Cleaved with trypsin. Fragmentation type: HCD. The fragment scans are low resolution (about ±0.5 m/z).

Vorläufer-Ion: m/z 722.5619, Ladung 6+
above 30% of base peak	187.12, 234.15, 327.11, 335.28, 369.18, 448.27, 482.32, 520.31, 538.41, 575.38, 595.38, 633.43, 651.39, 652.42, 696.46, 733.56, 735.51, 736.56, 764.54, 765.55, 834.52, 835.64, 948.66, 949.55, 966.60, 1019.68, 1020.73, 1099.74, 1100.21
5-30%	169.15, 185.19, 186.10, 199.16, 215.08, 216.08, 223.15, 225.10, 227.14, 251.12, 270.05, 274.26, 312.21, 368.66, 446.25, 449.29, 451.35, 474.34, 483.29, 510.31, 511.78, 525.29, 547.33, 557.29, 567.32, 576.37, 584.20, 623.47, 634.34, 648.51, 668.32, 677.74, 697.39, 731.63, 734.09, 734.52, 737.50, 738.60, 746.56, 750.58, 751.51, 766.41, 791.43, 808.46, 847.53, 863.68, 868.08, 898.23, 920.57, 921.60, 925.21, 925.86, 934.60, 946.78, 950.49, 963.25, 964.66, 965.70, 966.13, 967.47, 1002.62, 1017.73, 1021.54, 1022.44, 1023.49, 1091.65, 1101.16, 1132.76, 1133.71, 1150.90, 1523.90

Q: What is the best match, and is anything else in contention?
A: LLSHSLLVTLAC[Carbamidomethyl]HLPNDFTPAVHASLDKFLANVSTVLTSK (99%)

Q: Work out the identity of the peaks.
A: 764.54 (b(7)) | 735.51 (y(7)) | 1019.68 (y(10)) | 948.66 (y(9)) | 733.56 (y(21)^3) | 736.56 (y(7) 13C) | 538.41 (b(5)) | 765.55 (b(7) 13C) | 834.52 (y(8)) | 651.39 (b(6)) | 448.27 (y(4)) | 1020.73 (y(10) 13C) | 1099.74 (y(21)^2) | 335.28 (y(3)) | 633.43 (b(6)-H2O) | 234.15 (y(2)) | 949.55 (y(9) 13C) | 746.56 (b(7)-H2O) | 1132.76 (y(11)) | 199.16 (a(2)) | 863.68 (b(8)) | 966.13 (y(18)^2) | 964.66 (b(9)) | 547.33 (y(5)) | 925.21 (y(26)^3) | 623.47 (a(6)) | 648.51 (y(6)) | 274.26 (y(5)^2) | 451.35 (b(4)) | 449.29 (y(4) 13C) | 965.70 (b(9) 13C)

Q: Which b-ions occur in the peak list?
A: b4, b5, b6, b7, b8 and b9.

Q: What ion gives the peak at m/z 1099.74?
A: m/z 1099.74 is assigned as y(21)^2, that is, the last 21 residues (PAVHASLDKFLANVSTVLTSK), charge 2+.